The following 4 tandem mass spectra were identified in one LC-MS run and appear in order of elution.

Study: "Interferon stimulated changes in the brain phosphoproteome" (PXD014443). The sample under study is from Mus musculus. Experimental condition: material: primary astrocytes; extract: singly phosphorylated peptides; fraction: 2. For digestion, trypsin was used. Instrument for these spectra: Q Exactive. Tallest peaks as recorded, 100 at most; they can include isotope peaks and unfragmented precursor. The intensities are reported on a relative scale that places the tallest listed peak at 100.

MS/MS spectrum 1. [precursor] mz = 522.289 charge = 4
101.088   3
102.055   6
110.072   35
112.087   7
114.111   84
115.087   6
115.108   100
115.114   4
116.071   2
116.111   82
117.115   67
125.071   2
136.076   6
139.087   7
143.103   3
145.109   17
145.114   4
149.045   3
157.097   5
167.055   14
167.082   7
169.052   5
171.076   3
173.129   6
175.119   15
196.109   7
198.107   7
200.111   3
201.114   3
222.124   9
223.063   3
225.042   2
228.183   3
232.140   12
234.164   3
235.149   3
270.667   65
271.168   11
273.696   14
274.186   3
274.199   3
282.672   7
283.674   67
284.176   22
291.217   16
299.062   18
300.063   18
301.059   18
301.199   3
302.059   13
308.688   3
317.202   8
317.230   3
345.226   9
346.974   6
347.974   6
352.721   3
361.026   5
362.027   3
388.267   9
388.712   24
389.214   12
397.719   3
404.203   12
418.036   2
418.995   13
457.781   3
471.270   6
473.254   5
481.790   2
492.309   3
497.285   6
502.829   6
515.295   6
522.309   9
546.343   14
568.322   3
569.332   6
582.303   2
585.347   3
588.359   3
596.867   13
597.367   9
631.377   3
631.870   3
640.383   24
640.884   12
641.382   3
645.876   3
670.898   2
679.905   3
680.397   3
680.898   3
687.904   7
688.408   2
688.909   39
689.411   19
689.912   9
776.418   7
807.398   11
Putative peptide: (itraq4)-SITS(ph)PPSTSSTK(itraq4)RPK(itraq4) - highly likely, 85%; or (itraq4)-SIT(ph)SPPSTSSTK(itraq4)RPK(itraq4) - less likely, 10%; or (itraq4)-SITSPPS(ph)TSSTK(itraq4)RPK(itraq4) - less likely, 5%
Explained intensity: 49% | Cleavages seen: 9 of 14 | Order not fixed by the main ion series: T3-P5, S10-R13
Fragment ions (best match): 112.087 [Imm-R-17], 114.111 [tag reporter], 115.108 [tag reporter], 115.114 [tag reporter], 116.111 [tag reporter], 117.115 [tag reporter], 145.109 [intact tag], 232.140 [b1], 274.186 [y1-17], 291.217 [y1], 317.230 [a2], 345.226 [b2], 388.267 [y2], 502.829 [y6^2], 515.295 [b4-98], 546.343 [y7^2], 588.359 [y8-17^2], 596.867 [y8^2], 597.367 [y8^2 M+1], 631.377 [y9-18^2], 631.870 [y9-17^2], 640.383 [y9^2], 640.884 [y9^2 M+1], 641.382 [y9^2 M+2], 679.905 [y10-18^2], 680.397 [y10-17^2], 680.898 [y10-17^2 M+1], 688.909 [y10^2], 689.411 [y10^2 M+1], 689.912 [y10^2 M+2]

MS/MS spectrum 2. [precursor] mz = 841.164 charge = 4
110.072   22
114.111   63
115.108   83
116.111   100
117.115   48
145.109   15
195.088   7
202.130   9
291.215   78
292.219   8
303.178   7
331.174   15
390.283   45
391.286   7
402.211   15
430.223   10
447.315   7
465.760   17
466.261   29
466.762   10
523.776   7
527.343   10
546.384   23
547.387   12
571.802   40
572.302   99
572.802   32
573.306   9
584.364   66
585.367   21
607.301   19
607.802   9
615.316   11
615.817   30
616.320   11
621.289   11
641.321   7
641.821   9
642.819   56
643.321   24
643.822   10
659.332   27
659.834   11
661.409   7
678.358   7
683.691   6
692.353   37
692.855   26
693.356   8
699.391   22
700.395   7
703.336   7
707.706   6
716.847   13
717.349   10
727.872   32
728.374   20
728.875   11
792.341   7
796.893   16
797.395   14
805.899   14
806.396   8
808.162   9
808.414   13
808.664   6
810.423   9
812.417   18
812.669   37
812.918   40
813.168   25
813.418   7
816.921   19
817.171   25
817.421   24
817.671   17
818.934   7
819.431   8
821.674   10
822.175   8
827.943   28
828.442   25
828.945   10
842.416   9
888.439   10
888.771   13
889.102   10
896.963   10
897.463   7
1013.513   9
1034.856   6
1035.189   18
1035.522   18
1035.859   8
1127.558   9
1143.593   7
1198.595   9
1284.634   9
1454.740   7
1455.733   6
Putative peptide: (itraq4)-GEATAERPGEAAVASS(ph)PSK(itraq4)ANGQENGHVK(itraq4) - highly likely, 95%
Explained intensity: 51% | Cleavages seen: 14 of 28 | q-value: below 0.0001 | Order not fixed by the main ion series: T4-E6, P8-G9, E10-A11, S15-N25
Fragment ions: 110.072 [Imm-H], 114.111 [tag reporter], 115.108 [tag reporter], 116.111 [tag reporter], 117.115 [tag reporter], 145.109 [intact tag], 202.130 [b1], 291.215 [y1], 292.219 [y1 M+1], 303.178 [a2], 331.174 [b2], 390.283 [y2], 391.286 [y2 M+1], 402.211 [b3], 430.223 [b7^2], 527.343 [y3], 584.364 [y4], 585.367 [y4 M+1], 607.301 [b11^2], 607.802 [b11^2 M+1], 642.819 [b12^2], 643.321 [b12^2 M+1], 643.822 [b12^2 M+2], 692.353 [b13^2], 692.855 [b13^2 M+1], 693.356 [b13^2 M+2], 699.391 [internal-PSK(itraq4)ANG], 700.395 [internal-PSK(itraq4)ANG M+1], 703.336 [b6], 727.872 [b14^2], 728.374 [b14^2 M+1], 728.875 [b14^2 M+2], 805.899 [b16-98^2], 806.396 [b16-98^2 M+1], 810.423 [y6-17], 818.934 [y13-17^2], 819.431 [y13-17^2 M+1], 1013.513 [b9], 1284.634 [b12], 1454.740 [b14], 1455.733 [b14 M+1]

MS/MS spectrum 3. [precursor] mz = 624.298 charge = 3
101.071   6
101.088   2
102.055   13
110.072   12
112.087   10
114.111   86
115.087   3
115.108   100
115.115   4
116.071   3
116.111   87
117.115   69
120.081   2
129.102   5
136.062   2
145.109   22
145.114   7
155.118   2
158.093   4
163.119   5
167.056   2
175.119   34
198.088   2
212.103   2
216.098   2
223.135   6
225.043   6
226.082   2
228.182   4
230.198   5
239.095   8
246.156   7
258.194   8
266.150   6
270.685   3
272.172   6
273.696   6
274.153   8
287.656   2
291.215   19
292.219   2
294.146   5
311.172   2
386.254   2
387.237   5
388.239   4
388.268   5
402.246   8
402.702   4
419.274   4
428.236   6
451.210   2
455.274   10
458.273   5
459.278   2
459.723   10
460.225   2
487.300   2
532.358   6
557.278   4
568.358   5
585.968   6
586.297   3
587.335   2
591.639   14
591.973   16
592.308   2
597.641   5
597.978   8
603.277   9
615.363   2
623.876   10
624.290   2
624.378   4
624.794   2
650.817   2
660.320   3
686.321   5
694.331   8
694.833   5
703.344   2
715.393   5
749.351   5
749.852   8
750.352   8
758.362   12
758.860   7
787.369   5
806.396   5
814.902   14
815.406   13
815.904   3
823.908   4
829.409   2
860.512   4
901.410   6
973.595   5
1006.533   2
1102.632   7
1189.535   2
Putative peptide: (itraq4)-LQS(ph)IGTENTEENRR - almost certain, 99%
Explained intensity: 66% | Cleavages seen: 9 of 13 | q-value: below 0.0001 | Order not fixed by the main ion series: S3-I4, G5-E7, N12-R13
Fragment ions: 101.071 [Imm-Q], 102.055 [Imm-E], 112.087 [Imm-R-17], 114.111 [tag reporter], 115.108 [tag reporter], 115.115 [tag reporter], 116.111 [tag reporter], 117.115 [tag reporter], 145.109 [intact tag], 158.093 [y1-17], 175.119 [y1], 223.135 [y3^2], 230.198 [a1], 258.194 [b1], 287.656 [y4^2], 386.254 [b2], 402.702 [y6^2], 428.236 [y3-17], 451.210 [y7-17^2], 455.274 [b3-98], 459.723 [y7^2], 460.225 [y7^2 M+1], 557.278 [y4-17], 568.358 [b4-98], 591.639 [p-98^3], 591.973 [p-98^3 M+1], 592.308 [p-98^3 M+2], 603.277 [y10^2], 650.817 [y11-18^2], 686.321 [y5-17], 694.331 [y12-98^2], 694.833 [y12-98^2 M+1], 703.344 [y5], 758.362 [y13-98^2], 758.860 [y13-98^2 M+1], 787.369 [y6-17], 806.396 [b6-18], 901.410 [y7-17]

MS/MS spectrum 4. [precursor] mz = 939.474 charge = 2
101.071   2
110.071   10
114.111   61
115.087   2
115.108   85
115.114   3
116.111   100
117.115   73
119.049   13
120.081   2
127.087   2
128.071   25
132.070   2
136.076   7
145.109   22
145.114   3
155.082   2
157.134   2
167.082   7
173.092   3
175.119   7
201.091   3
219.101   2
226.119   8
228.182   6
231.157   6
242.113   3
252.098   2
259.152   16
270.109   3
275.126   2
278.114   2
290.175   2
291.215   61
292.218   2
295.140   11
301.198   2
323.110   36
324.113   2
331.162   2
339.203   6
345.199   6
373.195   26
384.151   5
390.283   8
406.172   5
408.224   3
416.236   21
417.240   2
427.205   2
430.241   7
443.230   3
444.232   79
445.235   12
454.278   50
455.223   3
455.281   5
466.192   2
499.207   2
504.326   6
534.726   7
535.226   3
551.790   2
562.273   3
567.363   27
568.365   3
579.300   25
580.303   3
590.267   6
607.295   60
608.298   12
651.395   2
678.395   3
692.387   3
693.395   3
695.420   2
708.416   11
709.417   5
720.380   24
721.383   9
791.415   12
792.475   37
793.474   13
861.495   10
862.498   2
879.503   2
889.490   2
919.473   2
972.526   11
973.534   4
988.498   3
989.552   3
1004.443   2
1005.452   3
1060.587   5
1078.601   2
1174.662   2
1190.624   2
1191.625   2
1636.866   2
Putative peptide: (itraq4)-NNAYLAQS(ph)PQLYK(itraq4) - almost certain, 99%
Explained intensity: 77% | Cleavages seen: 12 of 12 | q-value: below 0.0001 | Order not fixed by the main ion series: none
Fragment ions: 101.071 [Imm-Q], 114.111 [tag reporter], 115.108 [tag reporter], 115.114 [tag reporter], 116.111 [tag reporter], 117.115 [tag reporter], 136.076 [Imm-Y], 145.109 [intact tag], 226.119 [internal-PQ], 231.157 [a1], 259.152 [b1], 291.215 [y1], 292.218 [y1 M+1], 339.203 [internal-PQL], 345.199 [a2], 373.195 [b2], 416.236 [a3], 417.240 [a3 M+1], 427.205 [b3-17], 444.232 [b3], 445.235 [b3 M+1], 454.278 [y2], 455.281 [y2 M+1], 567.363 [y3], 568.365 [y3 M+1], 579.300 [a4], 580.303 [a4 M+1], 590.267 [b4-17], 607.295 [b4], 608.298 [b4 M+1], 678.395 [y4-17], 692.387 [a5], 695.420 [y4], 720.380 [b5], 721.383 [b5 M+1], 791.415 [b6], 792.475 [y5], 793.474 [y5 M+1], 861.495 [y6-98], 862.498 [y6-98 M+1], 919.473 [b7], 988.498 [b8-98], 989.552 [y7-98], 1060.587 [y8-98]